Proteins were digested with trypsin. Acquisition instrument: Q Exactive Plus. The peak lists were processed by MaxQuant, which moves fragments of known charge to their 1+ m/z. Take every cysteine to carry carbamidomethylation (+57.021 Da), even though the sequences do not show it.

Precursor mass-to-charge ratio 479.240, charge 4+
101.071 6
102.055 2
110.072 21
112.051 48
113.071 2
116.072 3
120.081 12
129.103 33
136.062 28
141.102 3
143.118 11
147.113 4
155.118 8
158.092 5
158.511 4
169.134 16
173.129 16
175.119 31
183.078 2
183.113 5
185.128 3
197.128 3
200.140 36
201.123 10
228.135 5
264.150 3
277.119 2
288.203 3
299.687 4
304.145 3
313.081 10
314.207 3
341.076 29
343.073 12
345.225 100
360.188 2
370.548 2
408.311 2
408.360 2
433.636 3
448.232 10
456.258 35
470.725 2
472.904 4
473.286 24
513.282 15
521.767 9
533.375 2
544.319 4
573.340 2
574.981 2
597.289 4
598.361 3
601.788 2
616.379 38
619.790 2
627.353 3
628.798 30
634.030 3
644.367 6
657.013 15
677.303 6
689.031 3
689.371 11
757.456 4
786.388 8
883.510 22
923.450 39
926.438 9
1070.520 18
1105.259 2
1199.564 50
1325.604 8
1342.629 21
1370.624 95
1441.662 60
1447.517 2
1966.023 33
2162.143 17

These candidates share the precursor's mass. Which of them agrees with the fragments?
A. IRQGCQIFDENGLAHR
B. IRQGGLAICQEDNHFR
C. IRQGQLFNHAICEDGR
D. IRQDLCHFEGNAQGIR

D

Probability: 99%
Fragment annotation: y1 at 175.12 | y2 at 288.20 | y3 at 345.23 | y4 at 473.29 | y5 at 544.32 | b4 at 513.28 | b6 at 786.39 | b7 at 923.45 | b8 at 1070.52 | b9 at 1199.56 | b10^2 at 628.80 | b11 at 1370.62 | b12 at 1441.66 | y1-NH3 at 158.09 | y4-NH3 at 456.26 | y5-NH3^2 at 264.15 | b10-H2O^2 at 619.79 | b11-NH3^2 at 677.30 | a11 at 1342.63 | int(FE) at 277.12 | immonium Q at 101.07 | immonium E at 102.06 | immonium H at 110.07 | immonium F at 120.08